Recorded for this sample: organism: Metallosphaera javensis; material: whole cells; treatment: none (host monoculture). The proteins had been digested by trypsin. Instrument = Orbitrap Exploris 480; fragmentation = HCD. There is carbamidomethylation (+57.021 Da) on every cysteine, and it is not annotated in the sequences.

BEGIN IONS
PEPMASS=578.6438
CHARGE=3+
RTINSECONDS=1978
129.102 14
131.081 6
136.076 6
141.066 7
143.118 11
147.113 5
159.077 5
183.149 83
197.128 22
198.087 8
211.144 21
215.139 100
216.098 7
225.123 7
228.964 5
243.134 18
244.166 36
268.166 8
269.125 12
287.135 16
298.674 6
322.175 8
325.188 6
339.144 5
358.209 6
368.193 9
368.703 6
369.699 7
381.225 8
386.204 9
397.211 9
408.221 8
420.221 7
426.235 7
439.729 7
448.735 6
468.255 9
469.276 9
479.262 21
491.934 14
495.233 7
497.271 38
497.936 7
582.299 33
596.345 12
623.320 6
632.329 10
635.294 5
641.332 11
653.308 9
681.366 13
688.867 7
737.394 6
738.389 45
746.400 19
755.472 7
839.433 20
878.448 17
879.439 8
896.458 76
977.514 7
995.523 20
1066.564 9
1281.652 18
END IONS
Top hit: EIPLGGTAVGTGVNSHPK
Match confidence: very strong, 99%
Also possible: none close
Mods: none | Chemical formula: C75H124N22O25 | Theoretical neutral mass: 1732.9108 Da | Observed mass: 1732.910 Da
Annotation: {"y1-H2O": 129.102, "internal-GT-CO": 131.081, "internal-GT-H2O": 141.066, "y1": 147.113, "internal-GT": 159.077, "internal-IP-CO": 183.149, "internal-GGT-H2O": 198.087, "internal-IP": 211.144, "a2": 215.139, "internal-GGT": 216.098, "b2-H2O": 225.123, "b2": 243.134, "y2": 244.166, "internal-PLG": 268.166, "internal-GGTA": 287.135, "b3-H2O": 322.175, "internal-PLGG": 325.188, "internal-NSH": 339.144, "y7(2+)": 369.699, "y3": 381.225, "y8(2+)": 420.221, "internal-PLGGT": 426.235, "y9-H2O(2+)": 439.729, "y9(2+)": 448.735, "y4": 468.255, "internal-PLGGTA": 497.271, "y16(3+)": 497.936, "y5": 582.299, "y14-H2O(2+)": 632.329, "y14(2+)": 641.332, "y6": 681.366, "y15-H2O(2+)": 688.867, "y16-H2O(2+)": 737.394, "y7": 738.389, "y16(2+)": 746.400, "y8": 839.433, "y9-H2O": 878.448, "y9-NH3": 879.439, "y9": 896.458, "y10-H2O": 977.514, "y10": 995.523, "y11": 1066.564, "y14": 1281.652}